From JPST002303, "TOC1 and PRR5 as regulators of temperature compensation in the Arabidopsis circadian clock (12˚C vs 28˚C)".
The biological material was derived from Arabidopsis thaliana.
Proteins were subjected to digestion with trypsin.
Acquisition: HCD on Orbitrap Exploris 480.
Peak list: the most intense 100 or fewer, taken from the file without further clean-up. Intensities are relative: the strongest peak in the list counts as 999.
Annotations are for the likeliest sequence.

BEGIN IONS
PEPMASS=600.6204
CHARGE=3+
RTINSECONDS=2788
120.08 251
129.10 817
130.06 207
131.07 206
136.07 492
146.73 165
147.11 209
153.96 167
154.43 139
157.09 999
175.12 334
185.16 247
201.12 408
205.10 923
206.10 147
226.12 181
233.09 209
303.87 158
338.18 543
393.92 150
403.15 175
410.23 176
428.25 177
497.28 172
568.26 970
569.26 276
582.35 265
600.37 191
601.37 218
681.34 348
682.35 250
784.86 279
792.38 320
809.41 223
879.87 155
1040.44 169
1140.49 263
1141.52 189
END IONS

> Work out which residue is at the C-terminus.
Arginine, written R.

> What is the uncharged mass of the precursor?
M = (m/z − 1.00728) × 3 = 1798.839 Da.

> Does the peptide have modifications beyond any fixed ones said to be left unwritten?
No.

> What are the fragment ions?
y4 (568.26), a2 (205.10), y2 (338.18), imm. Y (136.07), y5 (681.34), y1 (175.12), y6-17 (792.38), y4 13C (569.26), y9 (1140.49), y5 13C (682.35), y6 (809.41), b2 (233.09), a2 13C (206.10)

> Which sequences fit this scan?
1. TMADKLTDDQITEYR - 99%

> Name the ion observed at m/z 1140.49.
The peak at m/z 1140.49 comes from y9, that is, the last 9 residues (TDDQITEYR), charge 1+.

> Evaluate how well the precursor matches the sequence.
Calc. m/z 600.6209, error -0.8 ppm.

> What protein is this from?
Calmodulin-like protein 12 (CML12, P25071), residues 89 to 103; the same sequence is also encoded elsewhere (other genes: 1).

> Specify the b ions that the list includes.
b2.